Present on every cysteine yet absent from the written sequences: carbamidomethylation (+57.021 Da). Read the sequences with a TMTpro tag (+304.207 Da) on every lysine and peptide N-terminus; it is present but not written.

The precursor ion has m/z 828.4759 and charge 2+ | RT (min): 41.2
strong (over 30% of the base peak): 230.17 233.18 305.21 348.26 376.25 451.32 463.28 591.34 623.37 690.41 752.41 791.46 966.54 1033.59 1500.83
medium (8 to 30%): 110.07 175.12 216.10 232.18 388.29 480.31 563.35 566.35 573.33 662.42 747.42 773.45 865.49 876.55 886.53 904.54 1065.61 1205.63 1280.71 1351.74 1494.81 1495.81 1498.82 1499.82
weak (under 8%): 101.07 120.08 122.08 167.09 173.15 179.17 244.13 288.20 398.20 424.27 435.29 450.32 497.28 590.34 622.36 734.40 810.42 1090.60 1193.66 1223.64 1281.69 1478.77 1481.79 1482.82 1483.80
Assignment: ASQVTLEGDK
Confidence in the match: confident, 99%
Calculated monoisotopic mass: 1654.9387 Da | Mass error: -0.9 ppm | Bond coverage: 9 of 9 | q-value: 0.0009 | Protein match: Electron transfer flavoprotein subunit beta (ETFB, P38117) | Organism: Homo sapiens | Precursor neutral mass: 1654.937 Da | Cleavage: one end was not made by the enzyme | Order not fixed by the main ion series: none
Ions assigned: 101.07 imm Q | 216.10 internal-SQ | 305.21 tag ion | 348.26 a1 | 376.25 b1 | 435.29 a2 | 451.32 y1 | 463.28 b2 | 563.35 a3 | 566.35 y2 | 573.33 b3-18 | 591.34 b3 | 623.37 y3 | 662.42 a4 | 690.41 b4 | 734.40 y4-18 | 752.41 y4 | 773.45 b5-18 | 791.46 b5 | 865.49 y5 | 876.55 a6 | 886.53 b6-18 | 904.54 b6 | 966.54 y6 | 1033.59 b7 | 1065.61 y7 | 1090.60 b8 | 1205.63 b9 | 1280.71 y9

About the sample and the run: organism=Homo sapiens. Sample conditions: strain: PC3; fraction: 7. The protease used was trypsin. These are HCD spectra acquired on Q Exactive.